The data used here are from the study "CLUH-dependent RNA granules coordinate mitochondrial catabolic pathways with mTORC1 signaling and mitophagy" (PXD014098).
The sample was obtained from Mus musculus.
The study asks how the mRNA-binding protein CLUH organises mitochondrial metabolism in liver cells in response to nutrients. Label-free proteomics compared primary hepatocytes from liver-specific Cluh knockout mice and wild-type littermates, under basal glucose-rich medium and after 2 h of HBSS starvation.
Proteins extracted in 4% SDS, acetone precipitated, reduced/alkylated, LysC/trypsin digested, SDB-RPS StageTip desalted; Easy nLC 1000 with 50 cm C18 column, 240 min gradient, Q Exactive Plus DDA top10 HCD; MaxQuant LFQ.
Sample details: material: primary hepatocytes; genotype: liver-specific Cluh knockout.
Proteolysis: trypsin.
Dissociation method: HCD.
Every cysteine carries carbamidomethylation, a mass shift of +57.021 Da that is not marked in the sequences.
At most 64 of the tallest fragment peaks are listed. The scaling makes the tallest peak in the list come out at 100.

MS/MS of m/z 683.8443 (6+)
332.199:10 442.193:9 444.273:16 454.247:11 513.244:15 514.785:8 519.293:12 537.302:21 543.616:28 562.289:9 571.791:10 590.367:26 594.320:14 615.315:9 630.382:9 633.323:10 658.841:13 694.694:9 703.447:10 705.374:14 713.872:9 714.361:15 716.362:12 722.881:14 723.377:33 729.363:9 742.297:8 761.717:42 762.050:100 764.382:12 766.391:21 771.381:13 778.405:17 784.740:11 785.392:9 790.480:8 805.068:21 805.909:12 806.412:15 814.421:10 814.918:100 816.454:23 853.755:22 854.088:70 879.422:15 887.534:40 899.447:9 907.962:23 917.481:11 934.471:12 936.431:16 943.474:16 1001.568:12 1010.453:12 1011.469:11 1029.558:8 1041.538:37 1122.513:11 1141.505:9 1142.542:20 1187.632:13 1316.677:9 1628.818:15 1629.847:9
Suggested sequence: LFATEATSDWLNANNVPATPVAWPSQEGQ[+0.9840]NPSLSSIRK (prob. 0.75); or LFATEATSDWLNANNVPATPVAWPSQEGQN[+0.9840]PSLSSIRK (prob. 0.10)
Source protein: Carbamoyl-phosphate synthase [ammonia], mitochondrial (Cps1, Q8C196) | Residues: 1388-1425 | Taxon: Mus musculus | Neutral mass: 4097.022 Da
Interpreted peaks, assuming the first: 332.199 -> b3 | 442.193 -> int. PSQE | 444.273 -> y8++ | 454.247 -> int. PVAW | 537.302 -> int. PATPVA | 543.616 -> y15+++ | 562.289 -> b5 | 590.367 -> y5 | 594.320 -> y11++ | 615.315 -> b6-H2O | 633.323 -> b6 | 658.841 -> y12++ | 694.694 -> y19+++ | 703.447 -> y6 | 713.872 -> y13-H2O++ | 714.361 -> y13-NH3++ | 716.362 -> b7-H2O | 722.881 -> y13++ | 766.391 -> y14++ | 790.480 -> y7 | 805.909 -> y15-H2O++ | 806.412 -> y15-NH3++ | 814.918 -> y15++ | 887.534 -> y8 | 899.447 -> y16-NH3++ | 907.962 -> y16++ | 934.471 -> y17-H2O++ | 936.431 -> b9 | 943.474 -> y17++ | 1001.568 -> y9 | 1041.538 -> y19++ | 1122.513 -> b10 | 1187.632 -> y11 | 1316.677 -> y12 | 1628.818 -> y15